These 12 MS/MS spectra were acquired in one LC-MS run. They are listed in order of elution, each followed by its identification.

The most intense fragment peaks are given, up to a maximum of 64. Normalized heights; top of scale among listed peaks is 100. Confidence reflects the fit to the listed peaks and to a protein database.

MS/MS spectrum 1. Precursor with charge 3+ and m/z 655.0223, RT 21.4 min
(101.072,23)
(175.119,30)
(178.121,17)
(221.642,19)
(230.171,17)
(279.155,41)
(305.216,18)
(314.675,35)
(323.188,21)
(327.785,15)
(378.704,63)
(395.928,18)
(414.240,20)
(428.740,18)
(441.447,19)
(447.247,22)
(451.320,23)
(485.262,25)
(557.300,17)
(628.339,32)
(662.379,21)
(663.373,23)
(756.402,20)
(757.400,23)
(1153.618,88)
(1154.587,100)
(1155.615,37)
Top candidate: [TMTpro]-HDAQVNAVDNSGK[TMTpro]
Confidence: almost certain
Competing matches: none close
Chemical formula: C70[13C]14H137N21[15N]4O28 | Error: +1.8 ppm | Explained intensity: 39% | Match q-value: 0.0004 | From protein: Serine/threonine-protein phosphatase 6 regulatory ankyrin repeat subunit B (Ankrd44, B2RXR6) | Precursor neutral mass: 1962.045 Da
Peak annotations:
451.320	y1 +K[TMTpro]
221.642	b1++ +[TMTpro]-H
557.300	b2 +D
279.155	b2++
628.339	b3 +A
314.675	b3++
756.402	b4 +Q
378.704	b4++
485.262	b6++ +VN
101.072	Q immonium
305.216	intact tag

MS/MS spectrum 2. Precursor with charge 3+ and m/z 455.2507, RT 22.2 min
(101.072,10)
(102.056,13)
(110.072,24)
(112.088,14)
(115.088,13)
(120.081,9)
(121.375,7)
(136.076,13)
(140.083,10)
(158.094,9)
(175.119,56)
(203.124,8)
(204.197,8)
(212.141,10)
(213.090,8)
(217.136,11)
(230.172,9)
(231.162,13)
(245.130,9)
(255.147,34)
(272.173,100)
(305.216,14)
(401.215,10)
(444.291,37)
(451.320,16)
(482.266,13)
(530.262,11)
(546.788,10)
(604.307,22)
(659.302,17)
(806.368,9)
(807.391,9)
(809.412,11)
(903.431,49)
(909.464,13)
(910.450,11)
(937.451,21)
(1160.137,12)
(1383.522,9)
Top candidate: [TMTpro]-RPFEEEPR
Confidence: almost certain
Competing matches: none close
Chemical formula: C54[13C]7H95N15[15N]2O18 | Error: +6.3 ppm | Explained intensity: 59% | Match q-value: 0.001 | From protein: Protein phosphatase 1 regulatory subunit 3F (Ppp1r3f, Q9JIG4) | Precursor neutral mass: 1362.730 Da
Peak annotations:
175.119	y1 +R
272.173	y2 +P
401.215	y3 +E
530.262	y4 +E
659.302	y5 +E
806.368	y6 +F
903.431	y7 +P
231.162	b1++ +[TMTpro]-R
482.266	b5++
546.788	b6++ +E
158.094	y1-NH3
255.147	y2-NH3
217.136	internal PF-CO
245.130	internal PF
102.056	E immonium
112.088	R-NH3 immonium
120.081	F immonium
305.216	intact tag

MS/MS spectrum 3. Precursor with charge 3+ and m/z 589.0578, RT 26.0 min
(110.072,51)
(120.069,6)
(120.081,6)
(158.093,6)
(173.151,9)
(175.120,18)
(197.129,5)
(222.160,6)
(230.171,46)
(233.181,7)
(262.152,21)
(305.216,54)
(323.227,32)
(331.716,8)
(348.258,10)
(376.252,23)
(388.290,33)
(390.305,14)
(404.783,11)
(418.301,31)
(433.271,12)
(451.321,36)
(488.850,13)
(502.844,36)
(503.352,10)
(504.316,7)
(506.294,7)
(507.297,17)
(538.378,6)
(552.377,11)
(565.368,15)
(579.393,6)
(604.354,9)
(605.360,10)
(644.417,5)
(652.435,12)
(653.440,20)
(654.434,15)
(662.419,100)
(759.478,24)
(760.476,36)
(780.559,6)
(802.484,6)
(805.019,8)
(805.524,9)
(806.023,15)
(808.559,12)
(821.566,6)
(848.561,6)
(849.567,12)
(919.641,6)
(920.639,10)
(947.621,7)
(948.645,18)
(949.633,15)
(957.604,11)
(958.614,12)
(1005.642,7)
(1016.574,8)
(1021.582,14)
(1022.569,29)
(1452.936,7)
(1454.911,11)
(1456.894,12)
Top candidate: [TMTpro]-AK[TMTpro]PVVPNK[TMTpro]
Confidence: almost certain
Competing matches: none close
Chemical formula: C63[13C]21H144N14[15N]6O19 | Error: +4.1 ppm | Explained intensity: 34% | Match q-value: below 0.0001 | From protein: MAP7 domain-containing protein 2 (Map7d2, A2AG50) | Precursor neutral mass: 1764.152 Da
Peak annotations:
451.321	y1 +K[TMTpro]
565.368	y2 +N
662.419	y3 +P
331.716	y3++
957.604	y6 +PVV
376.252	b1 +[TMTpro]-A
808.559	b2 +K[TMTpro]
404.783	b2++
502.844	b4++ +PV
552.377	b5++ +V
348.258	a1
780.559	a2
507.297	internal PVVPN
305.216	intact tag
958.614	y6 isotope

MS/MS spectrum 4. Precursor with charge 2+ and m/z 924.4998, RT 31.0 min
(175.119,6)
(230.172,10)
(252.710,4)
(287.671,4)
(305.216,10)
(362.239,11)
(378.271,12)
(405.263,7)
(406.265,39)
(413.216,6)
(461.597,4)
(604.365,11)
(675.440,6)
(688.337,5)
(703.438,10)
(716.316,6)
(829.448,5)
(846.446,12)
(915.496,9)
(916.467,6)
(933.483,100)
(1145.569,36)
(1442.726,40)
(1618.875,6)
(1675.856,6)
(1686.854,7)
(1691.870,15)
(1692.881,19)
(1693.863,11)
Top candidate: [TMTpro]-TPTVPDSPGYVGPTR
Confidence: highly likely
Competing matches: none close
Chemical formula: C76[13C]7H131N19[15N]2O26 | Error: +5.5 ppm | Explained intensity: 72% | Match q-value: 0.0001 | From protein: Protein MTSS 2 (Mtss2, Q6P9S0) | Precursor neutral mass: 1846.985 Da
Peak annotations:
175.119	y1 +R
846.446	y8
933.483	y9 +S
1145.569	y11 +PD
1442.726	y14 +PTV
406.265	b1 +[TMTpro]-T
604.365	b3 +PT
703.438	b4 +V
915.496	b6 +PD
413.216	y4-NH3
916.467	y9-NH3
378.271	a1
675.440	a4
305.216	intact tag

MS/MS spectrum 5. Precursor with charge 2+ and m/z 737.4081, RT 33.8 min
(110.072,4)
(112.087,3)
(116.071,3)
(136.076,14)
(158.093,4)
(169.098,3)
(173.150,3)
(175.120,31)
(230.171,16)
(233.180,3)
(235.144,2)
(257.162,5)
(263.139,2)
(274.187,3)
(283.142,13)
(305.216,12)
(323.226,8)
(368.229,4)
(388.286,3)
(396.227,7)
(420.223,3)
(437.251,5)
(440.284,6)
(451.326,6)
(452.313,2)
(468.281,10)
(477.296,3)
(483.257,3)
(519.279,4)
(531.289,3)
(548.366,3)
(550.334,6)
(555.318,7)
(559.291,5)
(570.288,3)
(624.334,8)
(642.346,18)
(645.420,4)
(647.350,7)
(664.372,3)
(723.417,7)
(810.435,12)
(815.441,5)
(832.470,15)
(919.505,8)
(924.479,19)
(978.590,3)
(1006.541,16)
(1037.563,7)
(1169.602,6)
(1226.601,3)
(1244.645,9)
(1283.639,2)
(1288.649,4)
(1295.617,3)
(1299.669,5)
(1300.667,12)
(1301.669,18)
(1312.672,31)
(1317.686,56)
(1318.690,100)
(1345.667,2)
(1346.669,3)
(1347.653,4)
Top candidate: [TMTpro]-YSSPANLYVR
Confidence: almost certain
Competing matches: none close
Chemical formula: C61[13C]7H105N15[15N]2O19 | Error: +4.6 ppm | Explained intensity: 42% | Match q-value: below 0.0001 | From protein: Receptor-type tyrosine-protein phosphatase S (Ptprs, B0V2N1) | Precursor neutral mass: 1472.802 Da
Peak annotations:
175.120	y1 +R
274.187	y2 +V
437.251	y3 +Y
550.334	y4 +L
664.372	y5 +N
832.470	y7 +PA
919.505	y8 +S
1006.541	y9 +S
468.281	b1 +[TMTpro]-Y
555.318	b2 +S
642.346	b3 +S
810.435	b5 +PA
924.479	b6 +N
1037.563	b7 +L
158.093	y1-NH3
257.162	y2-NH3
420.223	y3-NH3
647.350	y5-NH3
815.441	y7-NH3
624.334	b3-H2O
440.284	a1
283.142	internal PAN
396.227	internal PANL
559.291	internal PANLY
112.087	R-NH3 immonium
136.076	Y immonium
305.216	intact tag

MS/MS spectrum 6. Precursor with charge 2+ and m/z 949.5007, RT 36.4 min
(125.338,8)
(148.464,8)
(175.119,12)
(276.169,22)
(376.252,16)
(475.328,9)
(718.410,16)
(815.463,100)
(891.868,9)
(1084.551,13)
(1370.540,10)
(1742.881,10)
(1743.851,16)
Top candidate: [TMTpro]-AVAGDYSDPVTLETR
Confidence: highly likely
Competing matches: none close
Chemical formula: C76[13C]7H133N19[15N]2O29 | Error: +6.0 ppm | Explained intensity: 70% | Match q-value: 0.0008 | From protein: FSD1-like protein (Fsd1l, Q8BYN5) | Precursor neutral mass: 1896.987 Da
Peak annotations:
175.119	y1 +R
276.169	y2 +T
815.463	y7
376.252	b1 +[TMTpro]-A
475.328	b2 +V
718.410	b5 +AGD

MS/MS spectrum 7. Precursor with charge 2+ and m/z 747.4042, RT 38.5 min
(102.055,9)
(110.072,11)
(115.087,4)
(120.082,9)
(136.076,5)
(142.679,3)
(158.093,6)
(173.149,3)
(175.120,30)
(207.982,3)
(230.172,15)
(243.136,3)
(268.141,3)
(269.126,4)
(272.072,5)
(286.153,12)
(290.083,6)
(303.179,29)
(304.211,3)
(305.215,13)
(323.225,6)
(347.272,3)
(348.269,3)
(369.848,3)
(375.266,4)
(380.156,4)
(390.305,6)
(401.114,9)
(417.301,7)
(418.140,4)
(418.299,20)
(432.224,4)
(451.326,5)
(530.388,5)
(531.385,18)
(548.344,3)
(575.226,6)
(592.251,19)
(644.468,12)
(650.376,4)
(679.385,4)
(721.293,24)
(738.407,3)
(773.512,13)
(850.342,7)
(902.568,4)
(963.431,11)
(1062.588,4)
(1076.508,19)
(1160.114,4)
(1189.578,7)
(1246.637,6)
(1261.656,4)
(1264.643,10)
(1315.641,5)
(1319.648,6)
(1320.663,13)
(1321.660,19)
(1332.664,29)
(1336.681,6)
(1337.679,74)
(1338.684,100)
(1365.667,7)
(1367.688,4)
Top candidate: [TMTpro]-LLLEEC[Carbamidomethyl]EQR
Confidence: almost certain
Competing matches: none close
Chemical formula: C57[13C]7H109N15[15N]2O21S | Error: +3.9 ppm | Explained intensity: 39% | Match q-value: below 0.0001 | From protein: Microtubule-actin cross-linking factor 1, isoforms 1/2/3/4 (Macf1, Q9QXZ0) | Precursor neutral mass: 1492.794 Da
Peak annotations:
175.120	y1 +R
303.179	y2 +Q
432.224	y3 +E
592.251	y4 +C[Carbamidomethyl]
721.293	y5 +E
850.342	y6 +E
963.431	y7 +L
1076.508	y8 +L
418.299	b1 +[TMTpro]-L
531.385	b2 +L
644.468	b3 +L
773.512	b4 +E
902.568	b5 +E
1062.588	b6 +C[Carbamidomethyl]
158.093	y1-NH3
286.153	y2-NH3
575.226	y4-NH3
390.305	a1
738.407	prec-H2O++
418.140	internal C[Carbamidomethyl]EQ
102.055	E immonium
305.215	intact tag

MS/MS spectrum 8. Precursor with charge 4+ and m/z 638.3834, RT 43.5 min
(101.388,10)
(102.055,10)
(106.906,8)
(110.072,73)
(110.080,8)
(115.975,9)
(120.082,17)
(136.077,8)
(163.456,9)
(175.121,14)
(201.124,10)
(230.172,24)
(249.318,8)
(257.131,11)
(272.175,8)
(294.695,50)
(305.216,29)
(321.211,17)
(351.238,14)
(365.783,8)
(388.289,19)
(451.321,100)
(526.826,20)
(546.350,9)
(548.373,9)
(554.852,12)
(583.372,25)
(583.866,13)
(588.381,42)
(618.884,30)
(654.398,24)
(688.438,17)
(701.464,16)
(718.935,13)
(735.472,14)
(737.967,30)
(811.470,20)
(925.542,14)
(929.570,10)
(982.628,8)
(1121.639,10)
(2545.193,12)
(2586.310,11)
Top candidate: [TMTpro]-WK[TMTpro]ELAAQGELDLHK[TMTpro]
Confidence: highly likely
Competing matches: none close
Chemical formula: C98[13C]21H191N23[15N]6O31 | Error: +10.1 ppm | Explained intensity: 56% | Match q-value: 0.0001 | From protein: Dual specificity calcium/calmodulin-dependent 3',5'-cyclic nucleotide phosphodiesterase 1A (Pde1a, Q61481) | Precursor neutral mass: 2549.504 Da
Peak annotations:
451.321	y1 +K[TMTpro]
588.381	y2 +H
294.695	y2++
701.464	y3 +L
351.238	y3++
929.570	y5 +LD
526.826	b3++ +[TMTpro]-WK[TMTpro]E
583.372	b4++ +L
618.884	b5++ +A
654.398	b6++ +A
811.470	b9++ +QGE
102.055	E immonium
110.072	H immonium
305.216	intact tag

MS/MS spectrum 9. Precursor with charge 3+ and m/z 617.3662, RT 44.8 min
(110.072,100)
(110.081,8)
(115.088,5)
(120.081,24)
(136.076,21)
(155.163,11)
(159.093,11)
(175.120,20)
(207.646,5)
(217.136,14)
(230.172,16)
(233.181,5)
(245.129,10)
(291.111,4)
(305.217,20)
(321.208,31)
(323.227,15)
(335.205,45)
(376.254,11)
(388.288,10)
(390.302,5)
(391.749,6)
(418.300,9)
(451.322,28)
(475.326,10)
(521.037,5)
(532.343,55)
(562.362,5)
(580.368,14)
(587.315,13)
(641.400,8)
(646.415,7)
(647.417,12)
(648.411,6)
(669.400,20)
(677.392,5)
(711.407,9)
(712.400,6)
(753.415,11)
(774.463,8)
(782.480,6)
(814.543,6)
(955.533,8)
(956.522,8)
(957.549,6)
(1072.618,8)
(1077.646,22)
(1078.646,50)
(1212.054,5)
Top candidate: [TMTpro]-AVGHLIPFMEK[TMTpro]
Confidence: highly likely
Competing matches: none close
Chemical formula: C74[13C]14H142N16[15N]4O20S | Error: -0.7 ppm | Explained intensity: 52% | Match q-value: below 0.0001 | From protein: Methionine synthase (Mtr, A6H5Y3) | Precursor neutral mass: 1849.077 Da
Peak annotations:
451.322	y1 +K[TMTpro]
580.368	y2 +E
711.407	y3 +M
955.533	y5 +PF
376.254	b1 +[TMTpro]-A
475.326	b2 +V
532.343	b3 +G
669.400	b4 +H
335.205	b4++
782.480	b5 +L
391.749	b5++
562.362	y2-H2O
217.136	internal PF-CO
245.129	internal PF
110.072	H immonium
120.081	F immonium
305.217	intact tag

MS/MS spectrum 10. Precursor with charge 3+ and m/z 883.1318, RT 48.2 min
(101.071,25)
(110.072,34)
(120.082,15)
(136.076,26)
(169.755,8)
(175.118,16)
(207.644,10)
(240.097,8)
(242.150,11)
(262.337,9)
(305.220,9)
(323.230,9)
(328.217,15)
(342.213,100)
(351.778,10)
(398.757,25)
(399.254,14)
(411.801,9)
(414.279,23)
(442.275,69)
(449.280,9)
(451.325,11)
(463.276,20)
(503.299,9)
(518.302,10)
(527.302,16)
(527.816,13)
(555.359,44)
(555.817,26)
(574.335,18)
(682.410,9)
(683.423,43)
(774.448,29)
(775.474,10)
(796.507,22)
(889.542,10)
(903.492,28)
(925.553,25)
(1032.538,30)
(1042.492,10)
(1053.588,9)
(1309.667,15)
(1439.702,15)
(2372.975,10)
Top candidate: [TMTpro]-HLQLEQGVENYEESIAQLSR
Confidence: almost certain
Competing matches: none close
Chemical formula: C108[13C]7H184N30[15N]2O39 | Error: +6.1 ppm | Explained intensity: 74% | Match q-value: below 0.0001 | From protein: Spectrin beta chain (Sptbn4, Q8VIE5) | Precursor neutral mass: 2646.374 Da
Peak annotations:
175.118	y1 +R
503.299	y4 +QLS
574.335	y5 +A
774.448	y7 +SI
903.492	y8 +E
1032.538	y9 +E
442.275	b1 +[TMTpro]-H
555.359	b2 +L
683.423	b3 +Q
342.213	b3++
796.507	b4 +L
398.757	b4++
925.553	b5 +E
463.276	b5++
1053.588	b6 +Q
527.302	b6++
555.817	b7++ +G
518.302	b6-H2O++
414.279	a1
242.150	internal LQ
101.071	Q immonium
110.072	H immonium
136.076	Y immonium

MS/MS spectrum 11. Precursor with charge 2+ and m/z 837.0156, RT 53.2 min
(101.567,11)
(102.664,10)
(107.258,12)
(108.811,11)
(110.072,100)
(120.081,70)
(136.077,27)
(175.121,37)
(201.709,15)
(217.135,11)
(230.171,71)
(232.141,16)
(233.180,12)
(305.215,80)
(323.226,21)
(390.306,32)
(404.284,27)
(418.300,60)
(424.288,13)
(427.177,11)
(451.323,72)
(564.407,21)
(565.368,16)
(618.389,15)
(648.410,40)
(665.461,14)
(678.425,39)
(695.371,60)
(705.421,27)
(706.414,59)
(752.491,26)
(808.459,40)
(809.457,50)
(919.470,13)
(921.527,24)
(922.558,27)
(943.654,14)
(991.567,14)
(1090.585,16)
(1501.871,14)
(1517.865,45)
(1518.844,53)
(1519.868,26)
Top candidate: [TMTpro]-FQDLISTIK[TMTpro]
Confidence: almost certain
Competing matches: none close
Chemical formula: C65[13C]14H131N13[15N]4O21 | Error: +6.6 ppm | Explained intensity: 29% | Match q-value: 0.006 | From protein: SLIT-ROBO Rho GTPase-activating protein 3 (Srgap3, Q812A2) | Precursor neutral mass: 1672.017 Da
Peak annotations:
451.323	y1 +K[TMTpro]
564.407	y2 +I
665.461	y3 +T
752.491	y4 +S
695.371	b3 +[TMTpro]-FQD
808.459	b4 +L
424.288	a1
120.081	F immonium
305.215	intact tag

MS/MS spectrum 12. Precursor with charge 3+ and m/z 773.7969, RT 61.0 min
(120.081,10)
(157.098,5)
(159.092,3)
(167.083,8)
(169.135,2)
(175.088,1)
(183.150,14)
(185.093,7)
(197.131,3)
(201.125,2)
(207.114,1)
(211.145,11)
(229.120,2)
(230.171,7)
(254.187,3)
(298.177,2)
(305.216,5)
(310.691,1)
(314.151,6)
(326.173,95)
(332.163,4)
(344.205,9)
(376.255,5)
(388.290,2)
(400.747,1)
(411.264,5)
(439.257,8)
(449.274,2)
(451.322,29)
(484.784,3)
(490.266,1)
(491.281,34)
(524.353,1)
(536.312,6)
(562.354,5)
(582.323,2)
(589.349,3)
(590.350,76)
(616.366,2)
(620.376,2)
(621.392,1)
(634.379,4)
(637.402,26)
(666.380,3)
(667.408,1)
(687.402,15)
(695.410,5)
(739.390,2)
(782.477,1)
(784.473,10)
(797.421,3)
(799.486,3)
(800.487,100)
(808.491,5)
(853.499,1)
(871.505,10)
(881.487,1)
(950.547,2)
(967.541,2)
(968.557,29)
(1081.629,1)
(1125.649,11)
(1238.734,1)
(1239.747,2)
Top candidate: [TMTpro]-ADVPLPLDLLPSFWK[TMTpro]
Confidence: almost certain
Competing matches: none close
Chemical formula: C100[13C]14H177N19[15N]4O27 | Error: +6.6 ppm | Explained intensity: 90% | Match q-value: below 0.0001 | From protein: HECT domain E3 ubiquitin protein ligase 4 (Hectd4, E9Q2E4) | Precursor neutral mass: 2318.369 Da
Peak annotations:
451.322	y1 +K[TMTpro]
637.402	y2 +W
784.473	y3 +F
871.505	y4 +S
968.557	y5 +P
484.784	y5++
376.255	b1 +[TMTpro]-A
491.281	b2 +D
590.350	b3 +V
687.402	b4 +P
800.487	b5 +L
1125.649	b8 +PLD
1238.734	b9 +L
620.376	y2-NH3
310.691	y2-NH3++
853.499	y4-H2O
950.547	y5-H2O
589.349	y7-NH3++
782.477	b5-H2O
562.354	a3
157.098	internal PS-CO
167.083	internal PS-H2O
169.135	internal VP-CO
183.150	internal PL-CO
185.093	internal PS
197.131	internal VP
201.125	internal LD-CO
211.145	internal PL
229.120	internal LD
298.177	internal LPS
314.151	internal PSF-H2O
326.173	internal PLD
332.163	internal PSF
411.264	internal LLPS
439.257	internal LPLD
536.312	internal PLPLD
120.081	F immonium
159.092	W immonium
305.216	intact tag
1239.747	b9 isotope

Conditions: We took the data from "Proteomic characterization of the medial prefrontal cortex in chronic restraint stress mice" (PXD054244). Sampled organism(s): Mus musculus. Conditions of this sample: material: medial prefrontal cortex. Proteins were subjected to digestion with trypsin. Mass spectrometer: Orbitrap Fusion Lumos.